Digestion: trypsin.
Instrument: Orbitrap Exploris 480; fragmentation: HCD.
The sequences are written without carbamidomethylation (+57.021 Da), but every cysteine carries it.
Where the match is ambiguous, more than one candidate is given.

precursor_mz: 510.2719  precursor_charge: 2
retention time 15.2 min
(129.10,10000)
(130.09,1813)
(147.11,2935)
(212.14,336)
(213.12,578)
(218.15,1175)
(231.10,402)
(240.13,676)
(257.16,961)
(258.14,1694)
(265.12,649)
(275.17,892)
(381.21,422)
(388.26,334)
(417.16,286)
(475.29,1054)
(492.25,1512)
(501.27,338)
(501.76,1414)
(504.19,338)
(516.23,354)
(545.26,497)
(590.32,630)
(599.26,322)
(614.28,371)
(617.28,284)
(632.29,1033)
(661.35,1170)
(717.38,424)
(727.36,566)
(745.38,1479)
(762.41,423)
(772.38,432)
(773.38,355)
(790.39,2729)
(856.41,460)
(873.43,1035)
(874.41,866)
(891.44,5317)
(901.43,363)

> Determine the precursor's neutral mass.
The neutral mass is 1018.529 Da, from (m/z − 1.00728) × 2.

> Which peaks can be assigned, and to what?
y1 +K (147.11), y2 +Q (275.17), y3 +L (388.26), y4 +S (475.29), y5 +D (590.32), y6 +A (661.35), y7 +E (790.39), y8 +T (891.44), b5 (545.26), b6 +S (632.29), b7 +L (745.38), b8 +Q (873.43), y1-H2O (129.10), y1-NH3 (130.09), y2-H2O (257.16), y2-NH3 (258.14), y7-H2O (772.38), y7-NH3 (773.38), y8-NH3 (874.41), b2-H2O (212.14), b2-NH3 (213.12), b6-H2O (614.28), b7-H2O (727.36), b8-NH3 (856.41), a7 (717.38), prec-H2O 2+ (501.27), prec-NH3 2+ (501.76), int TE (231.10), int TEAD (417.16)

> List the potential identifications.
KTEADSLQK (99%)

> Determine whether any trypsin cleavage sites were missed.
1; cleavage was missed after K1.

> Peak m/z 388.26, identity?
The peak at m/z 388.26 is y3: the last 3 residues (LQK), charge 1+.

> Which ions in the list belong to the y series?
y1, y2, y3, y4, y5, y6, y7 and y8.